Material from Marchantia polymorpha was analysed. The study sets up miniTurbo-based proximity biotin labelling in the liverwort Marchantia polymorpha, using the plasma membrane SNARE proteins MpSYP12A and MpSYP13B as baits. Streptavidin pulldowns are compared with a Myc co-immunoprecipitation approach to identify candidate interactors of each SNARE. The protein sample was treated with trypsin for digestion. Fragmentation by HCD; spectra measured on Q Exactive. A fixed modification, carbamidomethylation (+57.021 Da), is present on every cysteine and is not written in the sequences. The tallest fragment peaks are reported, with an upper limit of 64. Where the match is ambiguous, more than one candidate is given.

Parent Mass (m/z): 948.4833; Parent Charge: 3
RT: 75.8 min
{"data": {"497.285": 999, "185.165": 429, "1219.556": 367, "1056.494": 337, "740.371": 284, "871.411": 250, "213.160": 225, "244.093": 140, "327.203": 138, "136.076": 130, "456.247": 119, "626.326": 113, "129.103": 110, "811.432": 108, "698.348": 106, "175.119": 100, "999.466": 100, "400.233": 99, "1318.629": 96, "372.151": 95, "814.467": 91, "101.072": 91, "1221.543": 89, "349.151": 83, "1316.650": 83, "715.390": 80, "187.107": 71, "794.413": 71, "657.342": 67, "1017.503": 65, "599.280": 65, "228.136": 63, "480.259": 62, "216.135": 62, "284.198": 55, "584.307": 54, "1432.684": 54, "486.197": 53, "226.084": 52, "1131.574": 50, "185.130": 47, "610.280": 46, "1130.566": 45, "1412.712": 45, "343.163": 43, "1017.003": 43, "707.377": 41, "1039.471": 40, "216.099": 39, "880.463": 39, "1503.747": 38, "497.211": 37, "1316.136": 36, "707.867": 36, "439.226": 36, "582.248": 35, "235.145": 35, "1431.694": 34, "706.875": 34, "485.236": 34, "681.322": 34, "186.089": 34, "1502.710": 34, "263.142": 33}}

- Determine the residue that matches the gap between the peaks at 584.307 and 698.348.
  The difference is 114.041, which corresponds to asparagine (N), residue mass 114.043.

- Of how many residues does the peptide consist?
  Length: 26 residues.

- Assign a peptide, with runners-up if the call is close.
  VINEQNISESKVALVYGQMNEPPGAR 0.99

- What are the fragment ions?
  101.07 -> imm Q, 136.08 -> imm Y, 175.12 -> y1, 185.13 -> int. AL, 185.17 -> a2, 186.09 -> int. GQ, 213.16 -> b2, 216.10 -> int. NE-CO, 216.14 -> int. SK, 226.08 -> int. NE-H2O, 228.14 -> int. IN, 235.15 -> int. VY-CO, 244.09 -> int. NE, 263.14 -> int. VY, 284.20 -> int. VAL, 327.20 -> b3, 349.15 -> int. YGQ, 372.15 -> int. NEQ, 400.23 -> y4, 456.25 -> b4, 480.26 -> y5-NH3, 485.24 -> int. INEQ, 486.20 -> int. NEQN, 497.29 -> y5, 584.31 -> b5, 610.28 -> y11²⁺, 626.33 -> y6, 681.32 -> b6-NH3, 698.35 -> b6, 706.88 -> b13²⁺, 707.38 -> b13²⁺ iso1, 740.37 -> y7, 794.41 -> b7-NH3, 811.43 -> b7, 871.41 -> y8, 999.47 -> y9, 1017.00 -> y19²⁺, 1017.50 -> y19²⁺ iso1, 1039.47 -> y10-NH3, 1056.49 -> y10, 1130.57 -> y21²⁺, 1219.56 -> y11, 1316.14 -> y24²⁺, 1318.63 -> y12

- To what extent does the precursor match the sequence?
  By calculation the m/z is 948.4834, which means an error of -0.1 ppm.

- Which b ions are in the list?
  b2, b3, b4, b5, b6, b7 and b13.

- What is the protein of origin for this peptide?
  ATP synthase subunit beta, chloroplastic (atpB, P06284), residues 219 to 244.